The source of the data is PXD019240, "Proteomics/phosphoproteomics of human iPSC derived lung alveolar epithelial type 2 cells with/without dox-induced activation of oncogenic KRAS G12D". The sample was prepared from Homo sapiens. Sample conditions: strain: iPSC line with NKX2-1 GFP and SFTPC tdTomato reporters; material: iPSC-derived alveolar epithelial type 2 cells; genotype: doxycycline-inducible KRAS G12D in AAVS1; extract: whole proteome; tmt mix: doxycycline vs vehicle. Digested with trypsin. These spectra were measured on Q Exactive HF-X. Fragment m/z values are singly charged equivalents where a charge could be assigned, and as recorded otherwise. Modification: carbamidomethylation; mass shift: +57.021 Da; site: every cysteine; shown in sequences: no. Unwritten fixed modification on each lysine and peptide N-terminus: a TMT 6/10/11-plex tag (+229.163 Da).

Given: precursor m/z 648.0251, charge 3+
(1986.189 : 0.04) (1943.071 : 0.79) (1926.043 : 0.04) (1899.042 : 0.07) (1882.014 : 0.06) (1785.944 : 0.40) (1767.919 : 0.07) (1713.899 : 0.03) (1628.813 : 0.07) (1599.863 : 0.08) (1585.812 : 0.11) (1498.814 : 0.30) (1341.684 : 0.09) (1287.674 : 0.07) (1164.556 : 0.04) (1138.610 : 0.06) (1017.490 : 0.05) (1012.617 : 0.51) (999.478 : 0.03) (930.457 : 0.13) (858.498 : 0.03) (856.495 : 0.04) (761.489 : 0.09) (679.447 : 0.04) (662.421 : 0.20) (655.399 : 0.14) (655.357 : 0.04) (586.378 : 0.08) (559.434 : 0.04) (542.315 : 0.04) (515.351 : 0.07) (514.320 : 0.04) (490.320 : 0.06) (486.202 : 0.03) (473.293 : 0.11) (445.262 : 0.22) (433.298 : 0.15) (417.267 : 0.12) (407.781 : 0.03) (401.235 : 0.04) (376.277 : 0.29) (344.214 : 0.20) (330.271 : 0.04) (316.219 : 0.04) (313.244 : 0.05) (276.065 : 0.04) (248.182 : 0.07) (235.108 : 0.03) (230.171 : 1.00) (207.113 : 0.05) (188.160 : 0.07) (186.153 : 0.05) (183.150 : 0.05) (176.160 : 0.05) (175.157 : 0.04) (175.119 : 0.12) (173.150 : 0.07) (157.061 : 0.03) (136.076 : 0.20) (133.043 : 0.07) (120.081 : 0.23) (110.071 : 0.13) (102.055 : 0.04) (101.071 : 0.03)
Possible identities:
1. NTPLCDSFVFRK - 0.99
Matched intensity: 48% | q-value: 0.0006 | Protein match: Fatty acid CoA ligase Acsl3 (ACSL3, O95573) | Position in protein: 425-436 | Organism: Homo sapiens | Observed mass: 1941.053 Da
Ions assigned:
(1986.189 : 0.04)[n/a] (1943.071 : 0.79)[n/a] (1926.043 : 0.04)[n/a] (1899.042 : 0.07)[n/a] (1882.014 : 0.06)[n/a] (1785.944 : 0.40)[n/a] (1767.919 : 0.07)[n/a] (1713.899 : 0.03)[n/a] (1628.813 : 0.07)[n/a] (1599.863 : 0.08)[n/a] (1585.812 : 0.11)[n/a] (1498.814 : 0.30)[n/a] (1341.684 : 0.09)[n/a] (1287.674 : 0.07)[y8] (1164.556 : 0.04)[b8] (1138.610 : 0.06)[n/a] (1017.490 : 0.05)[b7] (1012.617 : 0.51)[y6] (999.478 : 0.03)[b7-H2O] (930.457 : 0.13)[b6] (858.498 : 0.03)[n/a] (856.495 : 0.04)[n/a] (761.489 : 0.09)[y4-NH3] (679.447 : 0.04)[y3] (662.421 : 0.20)[y3-NH3] (655.399 : 0.14)[b4] (655.357 : 0.04)[n/a] (586.378 : 0.08)[n/a] (559.434 : 0.04)[n/a] (542.315 : 0.04)[b3] (515.351 : 0.07)[y2-NH3] (514.320 : 0.04)[a3] (490.320 : 0.06)[n/a] (486.202 : 0.03)[internal PLCD] (473.293 : 0.11)[n/a] (445.262 : 0.22)[b2] (433.298 : 0.15)[n/a] (417.267 : 0.12)[a2] (407.781 : 0.03)[n/a] (401.235 : 0.04)[n/a] (376.277 : 0.29)[y1] (344.214 : 0.20)[b1] (330.271 : 0.04)[n/a] (316.219 : 0.04)[a1] (313.244 : 0.05)[n/a] (276.065 : 0.04)[n/a] (248.182 : 0.07)[n/a] (235.108 : 0.03)[n/a] (230.171 : 1.00)[whole tag] (207.113 : 0.05)[n/a] (188.160 : 0.07)[n/a] (186.153 : 0.05)[n/a] (183.150 : 0.05)[n/a] (176.160 : 0.05)[n/a] (175.157 : 0.04)[n/a] (175.119 : 0.12)[n/a] (173.150 : 0.07)[n/a] (157.061 : 0.03)[n/a] (136.076 : 0.20)[n/a] (133.043 : 0.07)[C(cam) immonium] (120.081 : 0.23)[F immonium] (110.071 : 0.13)[n/a] (102.055 : 0.04)[n/a] (101.071 : 0.03)[n/a]